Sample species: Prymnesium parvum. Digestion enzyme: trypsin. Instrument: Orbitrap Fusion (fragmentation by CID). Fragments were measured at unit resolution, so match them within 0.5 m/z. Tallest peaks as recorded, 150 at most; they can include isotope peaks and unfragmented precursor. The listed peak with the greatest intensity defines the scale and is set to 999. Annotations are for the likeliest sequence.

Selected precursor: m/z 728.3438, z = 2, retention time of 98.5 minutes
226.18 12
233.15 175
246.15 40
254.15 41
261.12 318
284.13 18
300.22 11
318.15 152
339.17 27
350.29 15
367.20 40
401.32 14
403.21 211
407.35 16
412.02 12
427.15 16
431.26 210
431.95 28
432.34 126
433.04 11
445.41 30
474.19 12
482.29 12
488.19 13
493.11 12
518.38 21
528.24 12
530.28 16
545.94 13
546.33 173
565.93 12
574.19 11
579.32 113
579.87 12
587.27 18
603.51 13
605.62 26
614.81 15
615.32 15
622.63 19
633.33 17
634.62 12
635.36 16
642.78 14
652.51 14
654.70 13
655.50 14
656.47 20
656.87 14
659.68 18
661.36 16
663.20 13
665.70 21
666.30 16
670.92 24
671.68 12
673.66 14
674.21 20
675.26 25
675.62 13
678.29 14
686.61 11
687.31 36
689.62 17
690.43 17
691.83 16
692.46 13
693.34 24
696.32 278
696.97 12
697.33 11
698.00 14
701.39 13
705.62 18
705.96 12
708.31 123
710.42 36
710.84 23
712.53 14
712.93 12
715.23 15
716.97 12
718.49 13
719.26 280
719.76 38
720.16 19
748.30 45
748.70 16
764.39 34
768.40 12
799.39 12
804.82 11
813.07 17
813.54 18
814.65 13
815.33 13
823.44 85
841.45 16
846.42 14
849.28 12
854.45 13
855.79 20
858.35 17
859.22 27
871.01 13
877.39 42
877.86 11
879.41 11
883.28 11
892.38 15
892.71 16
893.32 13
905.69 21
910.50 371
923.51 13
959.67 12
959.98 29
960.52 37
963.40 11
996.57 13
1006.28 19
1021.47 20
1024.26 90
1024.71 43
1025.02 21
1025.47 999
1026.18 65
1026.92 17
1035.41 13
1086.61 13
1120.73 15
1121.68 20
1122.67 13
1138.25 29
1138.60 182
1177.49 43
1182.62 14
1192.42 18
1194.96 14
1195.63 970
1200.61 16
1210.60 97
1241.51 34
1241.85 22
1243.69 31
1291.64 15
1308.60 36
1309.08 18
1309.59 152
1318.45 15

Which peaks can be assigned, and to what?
{"246.15": "y2", "579.32": "y4", "708.31": "y5", "823.44": "y6", "910.50": "y7", "1025.47": "y8", "1138.60": "y9", "1195.63": "y10", "1308.60": "y11", "261.12": "b2", "318.15": "b3", "431.26": "b4", "546.33": "b5", "748.30": "b7", "877.39": "b8", "1210.60": "b10", "1309.59": "b11", "1177.49": "y10-H2O", "233.15": "a2", "518.38": "a5", "403.21": "a4 or y6-H2O++", "719.26": "parent-H2O++"}

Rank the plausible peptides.
M(+15.99)LGIDSDEFWVK (confident)

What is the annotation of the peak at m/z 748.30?
m/z 748.30 represents b7, namely the first 7 residues (MLGIDSD), charge 1+.

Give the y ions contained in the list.
y2, y4, y5, y6, y7, y8, y9, y10 and y11.